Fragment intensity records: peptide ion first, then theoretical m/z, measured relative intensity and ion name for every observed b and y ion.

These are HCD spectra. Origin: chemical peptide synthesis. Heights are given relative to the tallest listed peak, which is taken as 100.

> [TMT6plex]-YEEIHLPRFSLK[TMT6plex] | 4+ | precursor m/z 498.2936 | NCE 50
  376.276 = 35.0 [y1]
  393.234 = 60.0 [b1]
  440.284 = 4.0 [y5^2]
  451.234 = 2.0 [b5^2]
  488.811 = 17.0 [y6^2]
  489.360 = 8.0 [y2]
  522.276 = 100.0 [b2]
  545.353 = 8.0 [y7^2]
  576.392 = 16.0 [y3]
  613.882 = 2.0 [y8^2]
  651.319 = 96.0 [b3]
  723.460 = 17.0 [y4]
  764.403 = 18.0 [b4]
  901.462 = 2.0 [b5]
  976.614 = 1.0 [y6]

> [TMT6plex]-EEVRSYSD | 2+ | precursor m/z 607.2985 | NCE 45
  134.045 = 13.0 [y1]
  221.077 = 28.0 [y2]
  359.213 = 36.0 [b1]
  372.216 = 27.0 [b4^2]
  415.732 = 8.0 [b5^2]
  488.255 = 100.0 [b2]
  497.264 = 3.0 [b6^2]
  540.780 = 4.0 [b7^2]
  587.324 = 43.0 [b3]
  627.273 = 4.0 [y5]
  855.384 = 11.0 [y7]

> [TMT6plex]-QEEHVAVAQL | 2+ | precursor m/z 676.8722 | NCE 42
  132.102 = 2.6 [y1]
  260.160 = 2.6 [y2]
  358.229 = 7.9 [b1]
  426.724 = 65.8 [b5^2]
  462.243 = 65.8 [b6^2]
  487.271 = 21.1 [b2]
  511.777 = 5.3 [b7^2]
  616.314 = 100.0 [b3]
  753.373 = 63.2 [b4]
  852.441 = 13.2 [b5]
  923.478 = 10.5 [b6]

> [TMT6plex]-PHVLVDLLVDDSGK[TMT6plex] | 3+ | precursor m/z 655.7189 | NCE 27
  282.179 = 2.0 [b3^2]
  338.721 = 5.0 [b4^2]
  376.276 = 6.0 [y1]
  388.255 = 6.0 [b5^2]
  425.229 = 3.0 [y6^2]
  433.297 = 24.0 [y2]
  445.768 = 78.0 [b6^2]
  464.282 = 1.0 [b2]
  481.771 = 2.0 [y7^2]
  502.311 = 100.0 [b7^2]
  520.329 = 20.0 [y3]
  558.853 = 43.0 [b8^2]
  563.350 = 3.0 [b3]
  608.387 = 6.0 [b9^2]
  635.356 = 20.0 [y4]
  665.900 = 9.0 [b10^2]
  676.434 = 3.0 [b4]
  723.414 = 7.0 [b11^2]
  750.383 = 45.0 [y5]
  766.930 = 3.0 [b12^2]
  775.503 = 3.0 [b5]
  849.452 = 20.0 [y6]
  890.530 = 5.0 [b6]
  962.536 = 3.0 [y7]
  1003.614 = 6.0 [b7]
  1116.698 = 4.0 [b8]

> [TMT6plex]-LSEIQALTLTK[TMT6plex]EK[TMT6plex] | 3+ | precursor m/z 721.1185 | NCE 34
  343.254 = 61.0 [b1]
  376.276 = 93.0 [y1]
  430.286 = 23.0 [b2]
  431.792 = 20.0 [y3^2]
  482.316 = 29.0 [y4^2]
  505.318 = 50.0 [y2]
  538.858 = 31.0 [y5^2]
  559.329 = 54.0 [b3]
  589.381 = 47.0 [y6^2]
  645.924 = 33.0 [y7^2]
  672.413 = 46.0 [b4]
  681.442 = 34.0 [y8^2]
  745.471 = 35.0 [y9^2]
  800.472 = 35.0 [b5]
  802.013 = 45.0 [y10^2]
  829.019 = 30.0 [b11^2]
  862.576 = 28.0 [y3]
  866.535 = 14.0 [y11^2]
  871.509 = 34.0 [b6]
  893.540 = 55.0 [b12^2]
  910.051 = 100.0 [y12^2]
  963.624 = 39.0 [y4]
  984.593 = 18.0 [b7]
  1076.708 = 27.0 [y5]
  1085.640 = 19.0 [b8]
  1177.756 = 16.0 [y6]

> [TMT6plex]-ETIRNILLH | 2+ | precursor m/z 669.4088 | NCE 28
  156.077 = 100.0 [y1]
  269.161 = 18.0 [y2]
  359.213 = 8.0 [b1]
  382.245 = 3.0 [y3]
  422.248 = 4.0 [b5^2]
  460.260 = 3.0 [b2]
  478.790 = 7.0 [b6^2]
  495.329 = 2.0 [y4]
  535.332 = 33.0 [b7^2]
  573.345 = 2.0 [b3]
  591.874 = 80.0 [b8^2]
  729.446 = 4.0 [b4]
  843.489 = 3.0 [b5]
  878.557 = 3.0 [y7]
  956.573 = 8.0 [b6]
  979.605 = 12.0 [y8]
  1069.657 = 30.0 [b7]
  1182.741 = 95.0 [b8]

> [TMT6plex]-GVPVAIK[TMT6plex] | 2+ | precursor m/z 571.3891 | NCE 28
  287.192 = 11.0 [b1]
  376.276 = 22.0 [y1]
  378.763 = 2.0 [y5^2]
  386.260 = 100.0 [b2]
  428.297 = 3.0 [y6^2]
  483.313 = 2.0 [b3]
  489.360 = 8.0 [y2]
  560.397 = 13.0 [y3]
  582.381 = 8.0 [b4]
  653.418 = 9.0 [b5]
  659.465 = 3.0 [y4]
  756.518 = 93.0 [y5]
  766.502 = 9.0 [b6]

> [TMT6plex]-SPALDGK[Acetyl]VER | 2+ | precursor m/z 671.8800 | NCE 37
  175.119 = 59.0 [y1]
  304.162 = 6.0 [y2]
  317.202 = 86.0 [b1]
  403.230 = 4.0 [y3]
  470.769 = 2.0 [b7^2]
  485.292 = 11.0 [b3]
  513.783 = 3.0 [y9^2]
  573.336 = 2.0 [y4]
  598.376 = 8.0 [b4]
  630.357 = 100.0 [y5]
  713.403 = 33.0 [b5]
  745.384 = 7.0 [y6]
  770.425 = 5.0 [b6]
  858.468 = 5.0 [y7]
  929.505 = 5.0 [y8]
  940.530 = 12.0 [b7]
  1026.558 = 34.0 [y9]
  1039.599 = 3.0 [b8]
  1168.641 = 5.0 [b9]

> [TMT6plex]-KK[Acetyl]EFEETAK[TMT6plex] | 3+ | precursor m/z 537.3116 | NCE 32
  224.160 = 5.0 [y2^2]
  264.689 = 3.0 [b2^2]
  274.684 = 6.0 [y3^2]
  329.210 = 11.0 [b3^2]
  358.265 = 3.0 [b1]
  376.276 = 96.0 [y1]
  402.744 = 24.0 [b4^2]
  447.313 = 100.0 [y2]
  467.266 = 29.0 [b5^2]
  528.371 = 7.0 [b2]
  531.787 = 32.0 [b6^2]
  548.361 = 99.0 [y3]
  582.311 = 15.0 [b7^2]
  617.829 = 6.0 [b8^2]
  657.413 = 23.0 [b3]
  677.403 = 64.0 [y4]
  804.482 = 10.0 [b4]
  806.446 = 19.0 [y5]
  933.524 = 9.0 [b5]